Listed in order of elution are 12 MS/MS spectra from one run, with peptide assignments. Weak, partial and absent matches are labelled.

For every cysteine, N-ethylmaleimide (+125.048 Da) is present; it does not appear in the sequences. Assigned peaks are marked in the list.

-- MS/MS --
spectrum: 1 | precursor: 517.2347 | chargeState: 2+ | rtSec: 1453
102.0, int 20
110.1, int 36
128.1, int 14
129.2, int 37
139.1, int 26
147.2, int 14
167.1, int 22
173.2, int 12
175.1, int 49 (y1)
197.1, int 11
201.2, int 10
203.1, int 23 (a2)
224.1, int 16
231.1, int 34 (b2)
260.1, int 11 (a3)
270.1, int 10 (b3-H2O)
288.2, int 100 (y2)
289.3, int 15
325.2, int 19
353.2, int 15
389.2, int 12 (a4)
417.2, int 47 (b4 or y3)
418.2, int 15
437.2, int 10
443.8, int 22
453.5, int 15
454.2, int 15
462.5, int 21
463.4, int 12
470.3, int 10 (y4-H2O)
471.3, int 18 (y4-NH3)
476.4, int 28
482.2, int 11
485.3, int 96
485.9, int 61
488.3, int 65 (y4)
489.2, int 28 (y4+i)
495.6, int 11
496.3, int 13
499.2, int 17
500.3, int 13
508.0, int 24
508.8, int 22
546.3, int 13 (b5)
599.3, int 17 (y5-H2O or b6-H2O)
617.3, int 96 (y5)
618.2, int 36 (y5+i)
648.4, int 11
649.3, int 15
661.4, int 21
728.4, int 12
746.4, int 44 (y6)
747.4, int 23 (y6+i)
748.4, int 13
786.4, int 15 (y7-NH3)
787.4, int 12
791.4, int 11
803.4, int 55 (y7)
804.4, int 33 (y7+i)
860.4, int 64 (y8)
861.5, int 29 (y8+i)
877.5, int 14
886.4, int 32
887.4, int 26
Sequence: [Delta:H(2)C(2)]-M[Oxidation]GGEEAEIR 0.90
PTMs: an acetaldehyde adduct on the N-terminus and oxidation on M1; Share of listed intensity explained: 50%; From protein: ATP-dependent RNA helicase A (DHX9, Q08211); Protein's organism: Homo sapiens

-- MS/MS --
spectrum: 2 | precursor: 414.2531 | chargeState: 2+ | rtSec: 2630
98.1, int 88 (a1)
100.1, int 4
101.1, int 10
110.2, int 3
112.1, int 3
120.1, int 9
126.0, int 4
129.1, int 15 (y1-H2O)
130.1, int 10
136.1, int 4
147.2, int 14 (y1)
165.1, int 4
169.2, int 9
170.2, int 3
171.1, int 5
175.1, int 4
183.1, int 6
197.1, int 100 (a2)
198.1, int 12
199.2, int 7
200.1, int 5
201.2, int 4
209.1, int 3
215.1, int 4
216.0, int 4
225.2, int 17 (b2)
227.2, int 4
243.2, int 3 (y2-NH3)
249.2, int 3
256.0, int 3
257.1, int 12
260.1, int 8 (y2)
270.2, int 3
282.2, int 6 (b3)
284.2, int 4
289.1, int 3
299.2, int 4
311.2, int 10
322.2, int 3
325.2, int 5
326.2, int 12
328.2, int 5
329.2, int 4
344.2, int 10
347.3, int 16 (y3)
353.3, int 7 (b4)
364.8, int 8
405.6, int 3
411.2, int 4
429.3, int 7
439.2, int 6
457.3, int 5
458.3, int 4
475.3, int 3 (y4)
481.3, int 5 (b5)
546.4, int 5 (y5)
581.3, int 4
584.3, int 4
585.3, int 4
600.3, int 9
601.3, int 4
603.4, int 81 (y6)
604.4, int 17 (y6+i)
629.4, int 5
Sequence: [Delta:H(2)C(2)]-VVGAQSLK 0.85
PTMs: an acetaldehyde adduct on the N-terminus; Share of listed intensity explained: 59%

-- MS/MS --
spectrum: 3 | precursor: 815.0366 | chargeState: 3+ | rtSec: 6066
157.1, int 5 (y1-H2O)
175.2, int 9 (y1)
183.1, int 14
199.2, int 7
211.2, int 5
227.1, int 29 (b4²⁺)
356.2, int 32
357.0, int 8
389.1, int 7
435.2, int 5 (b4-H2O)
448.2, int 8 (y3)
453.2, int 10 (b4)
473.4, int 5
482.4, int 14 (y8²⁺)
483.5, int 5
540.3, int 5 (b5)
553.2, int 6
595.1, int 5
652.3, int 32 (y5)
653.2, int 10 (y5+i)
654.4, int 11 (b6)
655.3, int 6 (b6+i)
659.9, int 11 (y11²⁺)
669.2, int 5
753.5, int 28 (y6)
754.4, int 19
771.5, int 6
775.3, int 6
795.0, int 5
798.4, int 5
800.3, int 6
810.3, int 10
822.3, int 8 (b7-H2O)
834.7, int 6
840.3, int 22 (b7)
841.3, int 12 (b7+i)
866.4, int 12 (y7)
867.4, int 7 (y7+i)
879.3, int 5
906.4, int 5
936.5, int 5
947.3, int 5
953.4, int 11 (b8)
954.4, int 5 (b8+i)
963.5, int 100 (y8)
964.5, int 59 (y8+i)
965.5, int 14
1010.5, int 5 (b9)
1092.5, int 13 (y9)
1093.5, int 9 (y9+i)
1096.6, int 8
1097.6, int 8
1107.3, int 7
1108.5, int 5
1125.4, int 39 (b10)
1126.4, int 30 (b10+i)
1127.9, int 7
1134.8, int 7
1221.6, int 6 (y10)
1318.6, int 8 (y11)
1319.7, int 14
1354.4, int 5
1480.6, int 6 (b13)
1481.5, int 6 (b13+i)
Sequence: [Acetyl]-ESGHSNWLGDPEEPLTGFSWR 0.55

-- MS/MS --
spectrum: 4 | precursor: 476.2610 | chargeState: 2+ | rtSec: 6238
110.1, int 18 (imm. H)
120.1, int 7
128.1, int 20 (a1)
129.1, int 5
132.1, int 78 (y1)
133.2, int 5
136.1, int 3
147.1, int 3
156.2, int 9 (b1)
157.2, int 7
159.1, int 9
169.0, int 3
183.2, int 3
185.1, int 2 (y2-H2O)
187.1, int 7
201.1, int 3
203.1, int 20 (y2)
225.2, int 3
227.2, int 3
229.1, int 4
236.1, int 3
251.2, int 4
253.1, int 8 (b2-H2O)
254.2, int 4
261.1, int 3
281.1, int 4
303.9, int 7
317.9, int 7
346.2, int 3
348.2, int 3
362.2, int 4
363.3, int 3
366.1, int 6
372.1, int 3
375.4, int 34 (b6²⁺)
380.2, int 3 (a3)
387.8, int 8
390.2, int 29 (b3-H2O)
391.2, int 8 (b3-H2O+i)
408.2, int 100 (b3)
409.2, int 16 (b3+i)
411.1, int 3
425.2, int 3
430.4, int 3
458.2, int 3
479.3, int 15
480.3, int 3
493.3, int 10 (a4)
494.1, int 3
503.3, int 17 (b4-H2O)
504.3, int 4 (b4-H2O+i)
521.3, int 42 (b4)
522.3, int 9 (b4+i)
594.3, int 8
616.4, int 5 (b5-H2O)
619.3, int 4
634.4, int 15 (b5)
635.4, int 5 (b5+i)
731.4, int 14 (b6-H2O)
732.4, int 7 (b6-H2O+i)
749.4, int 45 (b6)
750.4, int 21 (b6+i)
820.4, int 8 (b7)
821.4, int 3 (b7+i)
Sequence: [Acetyl]-IDHILDAL 0.55

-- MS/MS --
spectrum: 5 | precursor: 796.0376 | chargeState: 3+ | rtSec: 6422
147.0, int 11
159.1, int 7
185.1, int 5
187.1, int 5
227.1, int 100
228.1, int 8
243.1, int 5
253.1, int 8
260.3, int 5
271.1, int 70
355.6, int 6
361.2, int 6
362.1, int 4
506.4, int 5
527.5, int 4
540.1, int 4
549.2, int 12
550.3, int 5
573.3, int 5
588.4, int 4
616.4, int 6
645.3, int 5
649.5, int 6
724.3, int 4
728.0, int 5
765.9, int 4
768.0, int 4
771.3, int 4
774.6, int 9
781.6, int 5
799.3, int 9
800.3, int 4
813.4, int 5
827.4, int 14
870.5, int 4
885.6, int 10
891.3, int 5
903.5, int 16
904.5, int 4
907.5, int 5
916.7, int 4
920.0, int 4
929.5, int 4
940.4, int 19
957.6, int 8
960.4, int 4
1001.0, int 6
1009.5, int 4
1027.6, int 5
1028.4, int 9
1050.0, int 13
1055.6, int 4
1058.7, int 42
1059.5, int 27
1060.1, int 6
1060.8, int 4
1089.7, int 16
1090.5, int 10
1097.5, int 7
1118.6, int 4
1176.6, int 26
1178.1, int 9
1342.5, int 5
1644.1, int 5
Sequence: not identified

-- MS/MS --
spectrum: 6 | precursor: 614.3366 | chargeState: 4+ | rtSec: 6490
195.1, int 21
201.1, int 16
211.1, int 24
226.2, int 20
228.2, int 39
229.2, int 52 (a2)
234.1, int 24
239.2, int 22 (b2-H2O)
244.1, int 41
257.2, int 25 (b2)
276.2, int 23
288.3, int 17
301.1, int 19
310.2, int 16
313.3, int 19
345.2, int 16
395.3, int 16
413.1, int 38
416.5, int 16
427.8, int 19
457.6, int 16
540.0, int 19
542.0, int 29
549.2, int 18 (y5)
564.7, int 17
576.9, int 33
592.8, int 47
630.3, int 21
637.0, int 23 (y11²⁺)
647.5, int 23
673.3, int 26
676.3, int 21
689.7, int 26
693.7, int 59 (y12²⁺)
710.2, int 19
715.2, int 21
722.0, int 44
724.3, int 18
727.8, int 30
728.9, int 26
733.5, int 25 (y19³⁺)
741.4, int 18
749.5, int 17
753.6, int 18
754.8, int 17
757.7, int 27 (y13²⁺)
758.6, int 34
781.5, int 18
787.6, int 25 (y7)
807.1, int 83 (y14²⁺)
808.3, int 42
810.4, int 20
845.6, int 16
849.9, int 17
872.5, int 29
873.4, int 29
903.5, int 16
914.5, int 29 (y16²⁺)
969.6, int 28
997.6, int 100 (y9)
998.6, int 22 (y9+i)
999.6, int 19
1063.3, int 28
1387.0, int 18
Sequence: [Acetyl]-TLQDQTLVQIFKPLTHSLSDK 0.60

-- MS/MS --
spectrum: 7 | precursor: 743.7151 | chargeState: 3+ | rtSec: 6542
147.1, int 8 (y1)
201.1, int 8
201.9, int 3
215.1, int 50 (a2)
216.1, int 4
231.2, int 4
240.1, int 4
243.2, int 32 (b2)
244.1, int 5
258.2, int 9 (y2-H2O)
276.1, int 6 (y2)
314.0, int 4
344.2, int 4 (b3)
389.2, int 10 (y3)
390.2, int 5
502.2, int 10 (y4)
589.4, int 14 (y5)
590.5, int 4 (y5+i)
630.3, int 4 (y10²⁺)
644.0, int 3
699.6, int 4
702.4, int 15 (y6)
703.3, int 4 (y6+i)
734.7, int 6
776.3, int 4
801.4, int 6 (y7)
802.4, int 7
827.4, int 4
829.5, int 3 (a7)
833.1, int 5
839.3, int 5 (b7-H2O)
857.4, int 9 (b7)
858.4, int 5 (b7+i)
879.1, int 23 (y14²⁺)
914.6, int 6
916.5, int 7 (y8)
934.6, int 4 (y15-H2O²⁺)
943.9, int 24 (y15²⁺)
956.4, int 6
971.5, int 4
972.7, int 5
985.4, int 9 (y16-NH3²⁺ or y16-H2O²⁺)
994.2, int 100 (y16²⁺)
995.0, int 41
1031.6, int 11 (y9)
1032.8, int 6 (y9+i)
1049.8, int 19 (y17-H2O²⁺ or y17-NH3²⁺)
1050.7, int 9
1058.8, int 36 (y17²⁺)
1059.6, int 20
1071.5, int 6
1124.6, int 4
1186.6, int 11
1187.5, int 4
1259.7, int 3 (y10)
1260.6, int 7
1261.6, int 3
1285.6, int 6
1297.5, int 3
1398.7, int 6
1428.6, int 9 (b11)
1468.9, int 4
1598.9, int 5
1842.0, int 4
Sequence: IETELRDICN[Deamidated]DVLSLLEK 0.99
PTMs: deamidation on N10; Share of listed intensity explained: 67%

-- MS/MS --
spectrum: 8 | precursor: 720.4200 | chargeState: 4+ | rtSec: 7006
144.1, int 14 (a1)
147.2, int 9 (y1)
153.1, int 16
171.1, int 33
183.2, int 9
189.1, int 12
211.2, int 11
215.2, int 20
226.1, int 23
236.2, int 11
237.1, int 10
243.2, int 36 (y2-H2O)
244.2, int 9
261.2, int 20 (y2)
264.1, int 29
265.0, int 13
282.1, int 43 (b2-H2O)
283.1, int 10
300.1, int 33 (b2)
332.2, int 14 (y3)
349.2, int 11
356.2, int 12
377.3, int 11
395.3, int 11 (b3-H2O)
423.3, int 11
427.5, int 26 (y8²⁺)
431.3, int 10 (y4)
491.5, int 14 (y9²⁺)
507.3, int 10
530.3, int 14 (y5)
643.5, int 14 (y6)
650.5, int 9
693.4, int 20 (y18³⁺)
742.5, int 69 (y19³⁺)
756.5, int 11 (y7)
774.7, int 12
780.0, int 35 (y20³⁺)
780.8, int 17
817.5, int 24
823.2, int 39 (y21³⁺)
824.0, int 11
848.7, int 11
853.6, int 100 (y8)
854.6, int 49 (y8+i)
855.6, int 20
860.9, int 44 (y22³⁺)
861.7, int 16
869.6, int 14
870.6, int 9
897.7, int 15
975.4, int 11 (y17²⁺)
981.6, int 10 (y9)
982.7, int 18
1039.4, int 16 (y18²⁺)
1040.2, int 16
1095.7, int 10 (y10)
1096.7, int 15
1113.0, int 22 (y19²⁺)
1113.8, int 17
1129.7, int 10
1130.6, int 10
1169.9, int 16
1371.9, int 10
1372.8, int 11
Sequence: [Acetyl]-EQLELFQNIRPLFINKPLIVVANK 0.70

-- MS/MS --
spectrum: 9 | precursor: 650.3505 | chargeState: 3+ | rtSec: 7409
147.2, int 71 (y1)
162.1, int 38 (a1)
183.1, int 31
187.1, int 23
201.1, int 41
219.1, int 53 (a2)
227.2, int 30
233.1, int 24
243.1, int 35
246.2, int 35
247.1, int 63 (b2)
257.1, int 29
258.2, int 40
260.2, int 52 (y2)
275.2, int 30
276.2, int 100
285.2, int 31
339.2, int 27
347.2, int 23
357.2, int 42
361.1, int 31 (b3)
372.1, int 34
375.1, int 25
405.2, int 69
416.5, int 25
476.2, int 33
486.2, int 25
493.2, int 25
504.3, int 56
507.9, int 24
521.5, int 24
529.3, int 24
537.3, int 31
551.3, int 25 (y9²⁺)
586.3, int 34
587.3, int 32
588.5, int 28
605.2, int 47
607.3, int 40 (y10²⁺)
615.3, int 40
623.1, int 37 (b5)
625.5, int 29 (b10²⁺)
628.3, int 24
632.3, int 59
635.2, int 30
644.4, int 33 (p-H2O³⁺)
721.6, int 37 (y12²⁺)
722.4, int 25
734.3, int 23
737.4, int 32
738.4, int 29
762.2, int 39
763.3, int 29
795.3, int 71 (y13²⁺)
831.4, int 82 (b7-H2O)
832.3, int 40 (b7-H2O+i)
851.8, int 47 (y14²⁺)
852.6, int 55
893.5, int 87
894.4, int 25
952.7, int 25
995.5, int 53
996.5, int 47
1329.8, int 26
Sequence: [Delta:H(2)C(2)]-YGNFDILRDELEVVLK 0.85
PTMs: an acetaldehyde adduct on the N-terminus; Share of listed intensity explained: 30%; From protein: Neprilysin (MME, P08473); Protein's organism: Homo sapiens

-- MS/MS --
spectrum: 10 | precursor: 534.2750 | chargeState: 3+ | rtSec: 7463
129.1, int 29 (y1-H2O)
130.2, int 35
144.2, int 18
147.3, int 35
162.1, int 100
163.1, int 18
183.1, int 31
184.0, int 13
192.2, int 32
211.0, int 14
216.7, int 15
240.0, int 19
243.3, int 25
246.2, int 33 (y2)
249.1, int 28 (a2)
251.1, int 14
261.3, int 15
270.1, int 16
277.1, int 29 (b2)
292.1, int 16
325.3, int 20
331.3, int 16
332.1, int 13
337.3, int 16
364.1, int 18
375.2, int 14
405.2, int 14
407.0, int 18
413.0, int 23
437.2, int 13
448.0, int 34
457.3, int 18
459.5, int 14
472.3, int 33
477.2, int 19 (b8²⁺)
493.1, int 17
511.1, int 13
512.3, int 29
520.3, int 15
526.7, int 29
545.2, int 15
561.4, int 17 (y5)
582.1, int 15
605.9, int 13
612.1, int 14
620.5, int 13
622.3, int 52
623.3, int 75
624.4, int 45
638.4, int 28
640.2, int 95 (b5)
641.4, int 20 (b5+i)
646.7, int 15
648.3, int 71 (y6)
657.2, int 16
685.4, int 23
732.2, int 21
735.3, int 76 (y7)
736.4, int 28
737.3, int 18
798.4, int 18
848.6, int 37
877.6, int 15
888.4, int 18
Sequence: [Acetyl]-SFFSEIISSISDVK 0.80

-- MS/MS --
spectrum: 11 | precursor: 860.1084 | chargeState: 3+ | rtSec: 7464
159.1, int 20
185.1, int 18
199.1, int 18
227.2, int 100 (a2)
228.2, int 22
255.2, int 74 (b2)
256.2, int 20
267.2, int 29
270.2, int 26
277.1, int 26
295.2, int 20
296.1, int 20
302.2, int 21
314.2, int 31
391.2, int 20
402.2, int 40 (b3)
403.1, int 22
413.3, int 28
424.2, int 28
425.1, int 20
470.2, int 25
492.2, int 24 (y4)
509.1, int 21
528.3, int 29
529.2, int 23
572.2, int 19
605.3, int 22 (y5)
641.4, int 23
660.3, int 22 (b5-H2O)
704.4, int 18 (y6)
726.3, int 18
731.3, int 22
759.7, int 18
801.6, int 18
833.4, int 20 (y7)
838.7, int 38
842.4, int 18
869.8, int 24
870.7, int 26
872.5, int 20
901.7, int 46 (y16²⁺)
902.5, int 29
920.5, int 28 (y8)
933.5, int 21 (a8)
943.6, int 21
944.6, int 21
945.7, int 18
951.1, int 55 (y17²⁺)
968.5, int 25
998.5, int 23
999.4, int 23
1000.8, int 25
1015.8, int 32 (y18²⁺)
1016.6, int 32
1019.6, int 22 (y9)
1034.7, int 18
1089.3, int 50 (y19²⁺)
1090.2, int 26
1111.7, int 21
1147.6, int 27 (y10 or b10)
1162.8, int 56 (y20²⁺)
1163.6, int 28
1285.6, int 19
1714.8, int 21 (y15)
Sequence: [Acetyl]-LVFFEVSPVSFHQVSEVLSEEK 0.70

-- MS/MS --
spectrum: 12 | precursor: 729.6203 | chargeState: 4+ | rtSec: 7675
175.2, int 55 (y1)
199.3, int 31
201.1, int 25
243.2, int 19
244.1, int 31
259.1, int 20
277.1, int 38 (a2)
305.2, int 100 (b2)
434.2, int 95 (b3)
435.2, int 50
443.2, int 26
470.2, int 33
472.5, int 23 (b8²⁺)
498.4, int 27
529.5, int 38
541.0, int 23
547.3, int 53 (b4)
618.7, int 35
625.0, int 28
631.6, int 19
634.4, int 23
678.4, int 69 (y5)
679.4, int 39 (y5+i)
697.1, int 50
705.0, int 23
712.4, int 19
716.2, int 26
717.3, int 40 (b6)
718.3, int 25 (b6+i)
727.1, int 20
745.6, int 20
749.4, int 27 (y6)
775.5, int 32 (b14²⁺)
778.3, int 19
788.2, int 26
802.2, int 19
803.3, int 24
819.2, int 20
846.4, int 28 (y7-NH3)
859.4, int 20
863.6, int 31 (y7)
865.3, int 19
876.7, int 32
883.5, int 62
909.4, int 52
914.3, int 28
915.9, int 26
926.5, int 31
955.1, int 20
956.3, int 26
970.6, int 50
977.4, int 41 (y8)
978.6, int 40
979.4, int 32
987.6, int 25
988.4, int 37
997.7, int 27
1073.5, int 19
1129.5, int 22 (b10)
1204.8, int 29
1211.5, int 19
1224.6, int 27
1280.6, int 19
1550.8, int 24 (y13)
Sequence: [Acetyl]-VYELLGLLGEVHPSEM[Oxidation]INNAENLFR 0.90
PTMs: acetylation on the N-terminus and oxidation on M16; Share of listed intensity explained: 36%; From protein: DNA-dependent protein kinase catalytic subunit (PRKDC, P78527); Protein's organism: Homo sapiens

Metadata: The study covers Homo sapiens and Mus musculus. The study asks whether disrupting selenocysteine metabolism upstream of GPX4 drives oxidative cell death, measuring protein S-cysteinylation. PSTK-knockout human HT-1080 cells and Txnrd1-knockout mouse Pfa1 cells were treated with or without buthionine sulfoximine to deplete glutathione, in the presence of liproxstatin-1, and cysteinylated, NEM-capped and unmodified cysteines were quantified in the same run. In situ TCA precipitation, lysis with NEM thiol blocking, acetone re-precipitation, in-gel trypsin digestion; C18 nanoLC 130-min gradient, Orbitrap Fusion Lumos with FAIMS (-40/-55/-70 V), DDA with HCD and ion-trap MS2. Recorded for this sample: extract: in-gel tryptic digest. Protease for the digest: trypsin. Fragmentation was carried out by HCD, with Orbitrap Fusion Lumos as the instrument. Expect fragment mass errors of up to 0.5 m/z.